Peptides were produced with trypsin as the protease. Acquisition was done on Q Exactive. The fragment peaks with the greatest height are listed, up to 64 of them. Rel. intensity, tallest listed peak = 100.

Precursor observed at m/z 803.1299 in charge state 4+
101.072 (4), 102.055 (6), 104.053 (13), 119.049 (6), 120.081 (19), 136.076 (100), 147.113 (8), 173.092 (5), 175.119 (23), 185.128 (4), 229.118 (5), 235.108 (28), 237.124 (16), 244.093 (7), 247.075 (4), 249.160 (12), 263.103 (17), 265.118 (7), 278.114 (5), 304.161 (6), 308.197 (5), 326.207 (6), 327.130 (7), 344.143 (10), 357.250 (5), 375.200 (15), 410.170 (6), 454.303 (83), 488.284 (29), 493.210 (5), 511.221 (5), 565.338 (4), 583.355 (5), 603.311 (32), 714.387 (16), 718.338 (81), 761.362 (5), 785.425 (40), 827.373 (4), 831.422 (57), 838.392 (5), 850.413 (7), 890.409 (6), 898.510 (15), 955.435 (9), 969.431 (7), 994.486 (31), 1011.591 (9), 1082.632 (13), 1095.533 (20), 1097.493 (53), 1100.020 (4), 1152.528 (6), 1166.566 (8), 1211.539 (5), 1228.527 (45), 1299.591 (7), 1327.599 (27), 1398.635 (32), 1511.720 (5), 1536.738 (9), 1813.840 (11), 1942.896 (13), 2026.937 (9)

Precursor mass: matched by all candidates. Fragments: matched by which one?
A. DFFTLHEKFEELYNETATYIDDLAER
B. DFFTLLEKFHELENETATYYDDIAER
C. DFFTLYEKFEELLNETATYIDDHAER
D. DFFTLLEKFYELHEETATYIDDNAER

It's A: DFFTLHEKFEELYNETATYIDDLAER. Compare the matched b and y ions: 19 for A, 9 for B, 6 for C and 6 for D.

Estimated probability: 0.99
Annotation: 102.055 is immonium E | 120.081 is immonium F | 136.076 is immonium Y | 173.092 is TA internal | 175.119 is y1 | 185.128 is LA internal | 229.118 is ID internal | 235.108 is a2 | 237.124 is TY-CO internal | 244.093 is NE internal | 263.103 is b2 | 265.118 is TY internal | 278.114 is YN internal | 304.161 is y2 | 375.200 is y3 | 410.170 is b3 | 488.284 is y4 | 493.210 is b4-H2O | 511.221 is b4 | 603.311 is y5 | 718.338 is y6 | 761.362 is b6 | 831.422 is y7 | 850.413 is b13^2+ | 890.409 is b7 | 994.486 is y8 | 1095.533 is y9 | 1166.566 is y10 | 1536.738 is b12 | 1813.840 is b14 | 1942.896 is b15